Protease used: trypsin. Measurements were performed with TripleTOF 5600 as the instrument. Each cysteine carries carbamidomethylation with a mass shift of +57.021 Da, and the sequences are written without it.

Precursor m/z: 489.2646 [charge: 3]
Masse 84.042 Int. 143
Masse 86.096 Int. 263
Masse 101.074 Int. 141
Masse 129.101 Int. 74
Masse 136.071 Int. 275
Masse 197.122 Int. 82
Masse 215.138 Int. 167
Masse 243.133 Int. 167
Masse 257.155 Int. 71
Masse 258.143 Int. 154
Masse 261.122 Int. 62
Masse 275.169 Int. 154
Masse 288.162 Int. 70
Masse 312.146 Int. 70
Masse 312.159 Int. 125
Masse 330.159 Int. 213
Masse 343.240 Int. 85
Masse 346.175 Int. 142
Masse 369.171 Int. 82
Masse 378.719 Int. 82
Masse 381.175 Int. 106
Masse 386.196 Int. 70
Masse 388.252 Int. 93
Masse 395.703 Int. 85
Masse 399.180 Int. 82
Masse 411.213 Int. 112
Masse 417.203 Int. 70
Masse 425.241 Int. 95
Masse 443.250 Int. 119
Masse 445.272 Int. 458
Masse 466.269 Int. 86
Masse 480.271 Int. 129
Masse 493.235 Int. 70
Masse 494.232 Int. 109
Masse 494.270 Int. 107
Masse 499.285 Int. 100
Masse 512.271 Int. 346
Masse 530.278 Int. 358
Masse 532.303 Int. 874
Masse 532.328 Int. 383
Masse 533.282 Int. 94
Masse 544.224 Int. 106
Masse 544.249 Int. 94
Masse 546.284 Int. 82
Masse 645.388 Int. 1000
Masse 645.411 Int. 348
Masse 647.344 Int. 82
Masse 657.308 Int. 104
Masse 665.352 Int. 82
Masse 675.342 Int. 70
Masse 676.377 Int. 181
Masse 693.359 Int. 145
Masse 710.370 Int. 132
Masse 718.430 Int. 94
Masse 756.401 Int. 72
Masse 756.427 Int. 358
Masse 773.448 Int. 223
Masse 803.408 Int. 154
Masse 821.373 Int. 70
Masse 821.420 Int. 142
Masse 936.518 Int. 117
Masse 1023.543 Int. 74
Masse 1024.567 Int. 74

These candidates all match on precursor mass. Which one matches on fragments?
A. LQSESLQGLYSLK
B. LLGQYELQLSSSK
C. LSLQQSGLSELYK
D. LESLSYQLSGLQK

Candidate D: LESLSYQLSGLQK.

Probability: 99%
Ion assignments: y2 +QK (275.169); y3 +L (388.252); y4 +G (445.272); y5 +S (532.303); y6 +L (645.388); y7 +Q (773.448); y8 +Y (936.518); y9 +S (1023.543); y9^2 (512.271); b2 +LE (243.133); b3 +S (330.159); b4 +L (443.250); b5 +S (530.278); y1-18 (129.101); y2-17 (258.143); y7-17 (756.427); y7-17^2 (378.719); b3-18 (312.159); b4-18 (425.241); b6-18 (675.342); a2 (215.138); immonium L/I (86.096)